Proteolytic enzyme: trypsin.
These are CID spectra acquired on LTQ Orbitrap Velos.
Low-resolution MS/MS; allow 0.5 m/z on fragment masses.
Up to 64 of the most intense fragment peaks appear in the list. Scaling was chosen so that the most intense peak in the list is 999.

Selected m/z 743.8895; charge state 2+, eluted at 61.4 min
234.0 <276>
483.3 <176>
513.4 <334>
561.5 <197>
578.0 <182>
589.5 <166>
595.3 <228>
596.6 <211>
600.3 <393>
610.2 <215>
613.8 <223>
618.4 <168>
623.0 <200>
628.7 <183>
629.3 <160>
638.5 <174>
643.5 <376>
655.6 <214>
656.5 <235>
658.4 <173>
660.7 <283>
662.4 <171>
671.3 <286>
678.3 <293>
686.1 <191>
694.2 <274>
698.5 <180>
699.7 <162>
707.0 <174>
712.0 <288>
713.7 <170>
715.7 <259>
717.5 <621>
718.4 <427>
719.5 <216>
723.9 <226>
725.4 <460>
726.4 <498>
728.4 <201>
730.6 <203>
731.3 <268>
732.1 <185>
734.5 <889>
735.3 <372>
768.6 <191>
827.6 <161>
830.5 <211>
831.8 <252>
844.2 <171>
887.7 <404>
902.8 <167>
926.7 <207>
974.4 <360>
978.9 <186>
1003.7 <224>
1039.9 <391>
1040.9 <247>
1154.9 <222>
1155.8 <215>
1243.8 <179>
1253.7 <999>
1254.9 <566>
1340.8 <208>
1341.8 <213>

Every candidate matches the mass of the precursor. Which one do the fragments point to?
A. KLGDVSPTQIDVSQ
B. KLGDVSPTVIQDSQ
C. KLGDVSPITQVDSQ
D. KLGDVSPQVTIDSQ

Candidate A, KLGDVSPTQIDVSQ. Matches among the b and y ions: 13 for A, 8 for B, 9 for C and 9 for D.

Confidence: 98%
Marked peaks:
y2	234.0
b5	513.4
y5	561.5
b11(2+)	578.0
b6	600.3
parent-H2O(2+)	734.5
y8	887.7
b9	926.7
y9	974.4
b10	1039.9
b10 M+1	1040.9
b12	1253.7
b12 M+1	1254.9
b13	1340.8
y13-NH3	1341.8